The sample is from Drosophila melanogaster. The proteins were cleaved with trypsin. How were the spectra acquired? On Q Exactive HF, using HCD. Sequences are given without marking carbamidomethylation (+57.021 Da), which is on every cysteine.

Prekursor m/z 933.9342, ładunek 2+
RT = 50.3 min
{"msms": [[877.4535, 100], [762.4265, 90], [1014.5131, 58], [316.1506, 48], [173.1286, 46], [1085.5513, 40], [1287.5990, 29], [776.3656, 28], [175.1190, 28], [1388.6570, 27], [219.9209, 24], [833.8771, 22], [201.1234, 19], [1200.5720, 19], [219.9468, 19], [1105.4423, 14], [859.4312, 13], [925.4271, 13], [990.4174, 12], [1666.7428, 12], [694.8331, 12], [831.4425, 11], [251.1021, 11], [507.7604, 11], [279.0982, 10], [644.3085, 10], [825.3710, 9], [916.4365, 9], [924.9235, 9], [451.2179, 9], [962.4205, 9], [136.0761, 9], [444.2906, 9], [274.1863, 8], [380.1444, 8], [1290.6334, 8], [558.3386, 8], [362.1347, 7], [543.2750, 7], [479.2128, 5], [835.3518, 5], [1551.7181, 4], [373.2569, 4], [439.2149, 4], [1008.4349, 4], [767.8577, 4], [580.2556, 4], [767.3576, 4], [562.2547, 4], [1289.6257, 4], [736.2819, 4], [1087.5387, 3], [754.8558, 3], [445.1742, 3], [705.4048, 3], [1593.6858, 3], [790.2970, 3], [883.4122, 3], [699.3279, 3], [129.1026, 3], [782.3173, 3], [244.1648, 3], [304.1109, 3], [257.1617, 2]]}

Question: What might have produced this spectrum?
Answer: TVDYTSDAHN[Deamidated]GFNAVVR
Conf.: 99%

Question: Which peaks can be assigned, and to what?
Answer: y1 = 175.1190, y2 = 274.1863, y3 = 373.2569, y4 = 444.2906, y5 = 558.3386, y6 = 705.4048, y7 = 762.4265, y8 = 877.4535, y9 = 1014.5131, y9^2+ = 507.7604, y10 = 1085.5513, y10^2+ = 543.2750, y11 = 1200.5720, y12 = 1287.5990, y12^2+ = 644.3085, y13 = 1388.6570, y13^2+ = 694.8331, y14 = 1551.7181, y14^2+ = 776.3656, y15 = 1666.7428, y15^2+ = 833.8771, y16^2+ = 883.4122, b2 = 201.1234, b3 = 316.1506, b4 = 479.2128, b5 = 580.2556, b7 = 782.3173, b9 = 990.4174, b10 = 1105.4423, b15 = 1593.6858, y2-NH3 = 257.1617, y14-H2O^2+ = 767.3576, y14-NH3^2+ = 767.8577, y15-NH3^2+ = 825.3710, b5-H2O = 562.2547, b8-H2O = 835.3518, a2 = 173.1286, a4 = 451.2179, a9 = 962.4205, precursor-H2O^2+ = 924.9235, precursor-NH3^2+ = 925.4271, int DY-CO = 251.1021, int DY = 279.0982, int DYT-H2O = 362.1347, int DYT = 380.1444, Imm-Y = 136.0761